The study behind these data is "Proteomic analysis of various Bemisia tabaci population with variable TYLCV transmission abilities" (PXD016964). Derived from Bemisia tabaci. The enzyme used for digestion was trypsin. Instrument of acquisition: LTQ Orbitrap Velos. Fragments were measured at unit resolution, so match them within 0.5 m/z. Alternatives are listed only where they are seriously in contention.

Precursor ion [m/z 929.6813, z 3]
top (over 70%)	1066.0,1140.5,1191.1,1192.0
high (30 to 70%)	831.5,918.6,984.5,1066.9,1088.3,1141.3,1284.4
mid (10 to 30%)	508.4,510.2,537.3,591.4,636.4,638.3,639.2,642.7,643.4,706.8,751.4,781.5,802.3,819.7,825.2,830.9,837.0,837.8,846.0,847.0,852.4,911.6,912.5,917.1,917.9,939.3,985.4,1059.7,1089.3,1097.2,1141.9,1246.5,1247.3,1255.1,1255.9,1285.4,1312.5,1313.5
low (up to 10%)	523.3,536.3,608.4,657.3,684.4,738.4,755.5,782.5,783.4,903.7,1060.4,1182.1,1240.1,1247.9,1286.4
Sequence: YDQTC[+45.9877]YNYEC[+45.9877]KPVC[+45.9877]STLQC[+45.9877]GER
Match confidence: 99%
Explained intensity: 46%
Bonds covered: 16 of 21
Residues the ladder does not order: N7-Y8, P12-V13, C19-R22
Marked peaks:
ion	m/z
y4	510.2
y5	638.3
y11 2+	642.7
b5	657.3
y12 2+	706.8
y6	751.4
y13 2+	781.5
b6-H2O	802.3
y14 2+	846.0
y7	852.4
y8	939.3
y16 2+	984.5
y17 2+	1066.0
y9	1088.3
y9 isotope	1089.3
b8	1097.2
y18 2+	1140.5
y19 2+	1191.1
y20 2+	1255.1
y11	1284.4
y11 isotope	1285.4
y21 2+	1312.5